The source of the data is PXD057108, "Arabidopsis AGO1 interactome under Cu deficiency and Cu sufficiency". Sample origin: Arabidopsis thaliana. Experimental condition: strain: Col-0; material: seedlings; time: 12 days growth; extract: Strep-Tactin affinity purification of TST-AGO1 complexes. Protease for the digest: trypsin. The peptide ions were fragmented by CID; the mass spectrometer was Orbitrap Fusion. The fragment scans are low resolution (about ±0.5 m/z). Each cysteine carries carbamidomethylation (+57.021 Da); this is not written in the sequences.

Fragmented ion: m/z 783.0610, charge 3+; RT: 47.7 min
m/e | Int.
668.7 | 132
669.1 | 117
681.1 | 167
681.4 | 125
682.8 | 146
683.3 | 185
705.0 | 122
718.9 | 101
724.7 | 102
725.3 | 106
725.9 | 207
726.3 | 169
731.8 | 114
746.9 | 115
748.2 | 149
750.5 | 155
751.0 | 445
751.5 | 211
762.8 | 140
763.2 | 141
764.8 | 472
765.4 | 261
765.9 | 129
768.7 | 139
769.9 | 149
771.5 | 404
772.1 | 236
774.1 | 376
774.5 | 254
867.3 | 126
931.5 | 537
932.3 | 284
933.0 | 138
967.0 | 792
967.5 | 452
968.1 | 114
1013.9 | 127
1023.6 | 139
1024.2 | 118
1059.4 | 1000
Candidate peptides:
1. TEALAEDAVSGSDLDSKQELLR, probability 90%
Modifications: none
Formula: C97H163N27O40
Intensity explained: 33%
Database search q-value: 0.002
Order not shown by the fragments: T1-E2, E6-A8, G11-R22
Marked peaks: 681.1 -> y12++, 724.7 -> y13++, 774.1 -> y14++, 931.5 -> y17++, 967.0 -> y18++, 1023.6 -> y19++, 1059.4 -> y20++